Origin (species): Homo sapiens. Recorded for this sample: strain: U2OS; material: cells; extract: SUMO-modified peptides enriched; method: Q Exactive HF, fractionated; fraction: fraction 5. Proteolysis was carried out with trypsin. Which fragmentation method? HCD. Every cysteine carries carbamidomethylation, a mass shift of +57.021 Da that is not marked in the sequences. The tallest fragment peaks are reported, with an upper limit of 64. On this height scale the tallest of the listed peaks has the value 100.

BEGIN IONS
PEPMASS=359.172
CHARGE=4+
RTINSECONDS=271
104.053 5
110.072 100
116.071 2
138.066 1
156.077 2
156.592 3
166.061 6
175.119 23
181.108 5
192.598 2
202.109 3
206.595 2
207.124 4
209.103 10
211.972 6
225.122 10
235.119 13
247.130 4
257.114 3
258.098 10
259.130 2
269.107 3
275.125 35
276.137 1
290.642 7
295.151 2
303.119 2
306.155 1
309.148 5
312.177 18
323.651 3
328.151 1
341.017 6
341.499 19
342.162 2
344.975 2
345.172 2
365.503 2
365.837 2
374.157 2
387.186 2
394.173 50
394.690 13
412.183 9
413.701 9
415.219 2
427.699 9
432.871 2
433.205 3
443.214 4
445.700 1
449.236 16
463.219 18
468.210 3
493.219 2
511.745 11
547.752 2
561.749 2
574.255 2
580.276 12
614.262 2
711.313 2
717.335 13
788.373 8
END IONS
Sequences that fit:
1) HHHPHAHMHHR [99%]
Mods: none
Molecular formula: C61H84N28O12S
Theoretical neutral mass: 1432.6544 Da
Explained intensity: 86%
Bond coverage: 10 of 10
Precursor neutral mass: 1432.659 Da
Peak assignments: 175.12 y1+ | 312.18 y2+ | 156.59 y2++ | 449.24 y3+ | 225.12 y3++ | 580.28 y4+ | 290.64 y4++ | 788.37 y6+ | 394.69 y6++ | 463.22 y7++ | 309.15 y7+++ | 511.75 y8++ | 341.50 y8+++ | 387.19 y9+++ | 432.87 y10+++ | 275.13 b2+ | 138.07 b2++ | 412.18 b3+ | 206.60 b3++ | 323.65 b5++ | 717.34 b6+ | 427.70 b7++ | 493.22 b8++ | 561.75 b9++ | 295.15 y2-NH3+ | 257.11 b2-H2O+ | 394.17 b3-H2O+ | 247.13 a2+ | 181.11 HA-CO internal | 207.12 HP-CO internal | 209.10 HA internal | 235.12 HP internal | 269.11 HM internal | 306.16 PHA internal | 443.21 HPHA internal | 574.26 PHAHM internal | 711.31 PHAHMH internal | 104.05 imm(M) | 110.07 imm(H) | 433.21 y10+++ isotope